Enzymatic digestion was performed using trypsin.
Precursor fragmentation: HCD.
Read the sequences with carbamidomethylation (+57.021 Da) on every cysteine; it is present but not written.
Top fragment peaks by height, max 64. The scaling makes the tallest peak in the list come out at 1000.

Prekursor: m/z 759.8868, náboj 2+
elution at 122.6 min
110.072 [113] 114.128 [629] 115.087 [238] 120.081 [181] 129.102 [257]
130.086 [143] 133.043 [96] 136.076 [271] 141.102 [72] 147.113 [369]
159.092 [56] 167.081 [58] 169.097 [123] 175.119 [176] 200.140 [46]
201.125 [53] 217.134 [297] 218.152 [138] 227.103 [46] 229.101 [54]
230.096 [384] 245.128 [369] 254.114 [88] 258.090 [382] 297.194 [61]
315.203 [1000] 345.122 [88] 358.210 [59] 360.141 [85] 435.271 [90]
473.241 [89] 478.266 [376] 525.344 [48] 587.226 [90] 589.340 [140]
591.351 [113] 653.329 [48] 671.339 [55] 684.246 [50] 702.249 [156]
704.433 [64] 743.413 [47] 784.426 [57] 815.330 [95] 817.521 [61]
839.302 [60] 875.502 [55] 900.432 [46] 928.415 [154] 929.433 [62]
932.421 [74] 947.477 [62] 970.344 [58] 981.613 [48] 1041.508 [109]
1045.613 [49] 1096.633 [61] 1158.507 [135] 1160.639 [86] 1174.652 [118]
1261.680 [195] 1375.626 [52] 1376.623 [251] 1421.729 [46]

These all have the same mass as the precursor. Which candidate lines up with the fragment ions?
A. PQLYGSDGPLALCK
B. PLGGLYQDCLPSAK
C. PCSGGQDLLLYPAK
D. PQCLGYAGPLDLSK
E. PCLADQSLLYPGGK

C, which is PCSGGQDLLLYPAK. Series b and y, matched ions: 2 for A, 3 for B, 17 for C, 2 for D and 5 for E.

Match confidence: 0.99
Ions assigned: y1 = 147.113 | y2 = 218.152 | y3 = 315.203 | y4 = 478.266 | y5 = 591.351 | y6 = 704.433 | y7 = 817.521 | y11 = 1174.652 | y12 = 1261.680 | y13 = 1421.729 | b2 = 258.090 | b3 = 345.122 | b6 = 587.226 | b7 = 702.249 | b8 = 815.330 | b9 = 928.415 | b10 = 1041.508 | y1-H2O = 129.102 | y1-NH3 = 130.086 | y2-H2O = 200.140 | y2-NH3 = 201.125 | y3-H2O = 297.194 | b7-H2O = 684.246 | a2 = 230.096 | internal-PA-CO = 141.102 | internal-PA = 169.097 | immonium C(cam) = 133.043 | immonium Y = 136.076